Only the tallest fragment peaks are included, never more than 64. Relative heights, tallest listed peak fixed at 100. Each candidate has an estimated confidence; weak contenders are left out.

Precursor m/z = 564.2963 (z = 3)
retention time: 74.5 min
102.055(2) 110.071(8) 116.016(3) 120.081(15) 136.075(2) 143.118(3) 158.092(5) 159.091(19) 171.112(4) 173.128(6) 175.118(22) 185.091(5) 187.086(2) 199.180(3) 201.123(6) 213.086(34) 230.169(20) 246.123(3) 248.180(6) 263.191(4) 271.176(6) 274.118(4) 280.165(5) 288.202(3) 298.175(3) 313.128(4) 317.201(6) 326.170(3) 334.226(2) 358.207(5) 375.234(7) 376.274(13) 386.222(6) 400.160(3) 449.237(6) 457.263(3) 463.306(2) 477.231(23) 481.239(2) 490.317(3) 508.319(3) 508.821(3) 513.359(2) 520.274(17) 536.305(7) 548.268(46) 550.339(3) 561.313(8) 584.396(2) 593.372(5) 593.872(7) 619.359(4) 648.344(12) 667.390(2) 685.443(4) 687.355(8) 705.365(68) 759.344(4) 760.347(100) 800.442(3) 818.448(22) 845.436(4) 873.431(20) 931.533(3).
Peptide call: [TMT6plex]-SC[Carbamidomethyl]APDIIGSWSLR
Certainty: 0.99
Elemental formula: C71[13C]4H120N19[15N]O22S
Monoisotopic mass: 1689.8711 Da
Precursor mass error: -2.4 ppm
Share of listed intensity explained: 79%
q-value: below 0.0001
From protein: Hemogen (Hemgn, Q9ERZ0)
Species: Mus musculus
Observed mass: 1689.867 Da
Ion assignments: y1 at 175.118 | y2 at 288.202 | y3 at 375.234 | y4 at 561.313 | y5 at 648.344 | y6 at 705.365 | y7 at 818.448 | y8 at 931.533 | b1 at 317.201 | b2 at 477.231 | b3 at 548.268 | b5 at 760.347 | b6 at 873.431 | y1-NH3 at 158.092 | y2-NH3 at 271.176 | y3-NH3 at 358.207 | y6-H2O at 687.355 | y7-H2O at 800.442 | y8-H2O++ at 457.263 | a2 at 449.237 | a3 at 520.274 | a6 at 845.436 | internal-IG-CO at 143.118 | internal-IG at 171.112 | internal-SL-CO at 173.128 | internal-PD-CO at 185.091 | internal-SL at 201.123 | internal-PD at 213.086 | internal-SW-CO at 246.123 | internal-SW at 274.118 | internal-PDI at 326.170 | Imm-W at 159.091 | whole tag at 230.169

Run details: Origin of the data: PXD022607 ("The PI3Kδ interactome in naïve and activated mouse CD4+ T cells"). The sample derives from Mus musculus. Sample conditions: material: CD4+ T cell blasts; extract: streptavidin affinity purification; mixed: p110δ-AviTag vs control pull-down, unstimulated vs TCR-stimulated. Protein cleavage by trypsin. Instrument = Q Exactive Plus; fragmentation = HCD.